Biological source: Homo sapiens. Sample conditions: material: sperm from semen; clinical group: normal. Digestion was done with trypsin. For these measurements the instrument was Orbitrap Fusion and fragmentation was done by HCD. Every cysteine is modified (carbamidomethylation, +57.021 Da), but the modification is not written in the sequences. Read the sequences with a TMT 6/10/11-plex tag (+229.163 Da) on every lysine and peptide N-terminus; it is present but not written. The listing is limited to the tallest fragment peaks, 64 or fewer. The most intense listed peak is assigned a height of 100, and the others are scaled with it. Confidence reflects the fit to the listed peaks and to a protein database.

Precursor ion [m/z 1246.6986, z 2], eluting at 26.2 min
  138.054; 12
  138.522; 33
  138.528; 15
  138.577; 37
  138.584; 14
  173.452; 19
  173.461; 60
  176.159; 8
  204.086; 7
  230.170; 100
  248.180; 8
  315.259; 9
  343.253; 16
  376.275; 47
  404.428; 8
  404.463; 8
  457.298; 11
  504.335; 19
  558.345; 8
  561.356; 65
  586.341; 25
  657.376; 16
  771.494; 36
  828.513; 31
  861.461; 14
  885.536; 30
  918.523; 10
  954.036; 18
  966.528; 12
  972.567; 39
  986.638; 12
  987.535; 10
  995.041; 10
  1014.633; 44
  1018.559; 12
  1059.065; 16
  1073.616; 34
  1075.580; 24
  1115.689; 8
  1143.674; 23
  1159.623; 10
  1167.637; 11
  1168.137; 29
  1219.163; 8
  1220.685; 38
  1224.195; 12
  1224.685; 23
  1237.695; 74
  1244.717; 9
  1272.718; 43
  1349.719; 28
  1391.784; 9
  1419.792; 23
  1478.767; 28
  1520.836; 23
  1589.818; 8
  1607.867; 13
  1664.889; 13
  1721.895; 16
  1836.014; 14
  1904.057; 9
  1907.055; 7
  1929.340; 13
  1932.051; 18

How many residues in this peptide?
The peptide is 17 residues long.

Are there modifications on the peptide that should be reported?
No, there is none to report.

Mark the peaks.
[(376.275, "y1 +K"), (504.335, "y2 +Q"), (561.356, "y3 +G"), (771.494, "y5 +PL"), (828.513, "y6 +G"), (885.536, "y7 +G"), (972.567, "y8 +S"), (1073.616, "y9 +T"), (1220.685, "y10 +F"), (1349.719, "y11 +E"), (1478.767, "y12 +E"), (1836.014, "y13 +K"), (918.523, "y13^2"), (1907.055, "y14 +A"), (954.036, "y14^2"), (1018.559, "y15^2 +E"), (1075.580, "y16^2 +N"), (343.253, "b1 +L"), (457.298, "b2 +N"), (586.341, "b3 +E"), (657.376, "b4 +A"), (1014.633, "b5 +K"), (1143.674, "b6 +E"), (1272.718, "b7 +E"), (1419.792, "b8 +F"), (1520.836, "b9 +T"), (1607.867, "b10 +S"), (1664.889, "b11 +G"), (1721.895, "b12 +G"), (861.461, "b12^2"), (1932.051, "b14 +PL"), (966.528, "b14^2"), (995.041, "b15^2 +G"), (1059.065, "b16^2 +Q"), (315.259, "a1"), (558.345, "a3"), (986.638, "a5"), (1115.689, "a6"), (1244.717, "a7"), (1904.057, "a14"), (1237.695, "parent-H2O^2"), (230.170, "whole tag")]

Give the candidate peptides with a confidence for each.
LNEAKEEFTSGGPLGQK, 99%